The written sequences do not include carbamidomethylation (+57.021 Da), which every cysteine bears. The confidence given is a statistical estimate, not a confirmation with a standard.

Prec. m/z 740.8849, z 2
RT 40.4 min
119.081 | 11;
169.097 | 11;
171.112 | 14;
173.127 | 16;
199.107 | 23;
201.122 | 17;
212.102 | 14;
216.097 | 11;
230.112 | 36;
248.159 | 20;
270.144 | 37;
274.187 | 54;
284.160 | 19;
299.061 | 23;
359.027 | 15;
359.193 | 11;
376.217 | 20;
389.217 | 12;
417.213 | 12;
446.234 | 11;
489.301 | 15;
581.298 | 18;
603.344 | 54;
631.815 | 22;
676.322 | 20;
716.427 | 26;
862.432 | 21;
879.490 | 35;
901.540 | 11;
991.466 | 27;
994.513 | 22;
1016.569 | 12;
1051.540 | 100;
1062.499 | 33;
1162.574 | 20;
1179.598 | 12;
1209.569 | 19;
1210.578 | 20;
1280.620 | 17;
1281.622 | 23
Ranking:
- LSTQGDYINLQTK (confidence 99%)
Calculated mass: 1479.7569 Da; Matched intensity: 52%; Bonds covered: 10 of 12; Species: Homo sapiens; Measured neutral mass: 1479.755 Da; Order taken from the database: L1-S2, T12-K13
What each peak is:
- y2, 248.159
- y3, 376.217
- y4, 489.301
- y5, 603.344
- y6, 716.427
- y7, 879.490
- y8, 994.513
- y9, 1051.540
- y10, 1179.598
- b2, 201.122
- y3-NH3, 359.193
- y10-NH3, 1162.574
- y10-H2O²⁺, 581.298
- y11-H2O²⁺, 631.815
- b3-H2O, 284.160
- a2, 173.127
- internal TQ-H2O, 212.102
- internal TQ, 230.112

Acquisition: The sample was obtained from Homo sapiens. Fragmented using HCD.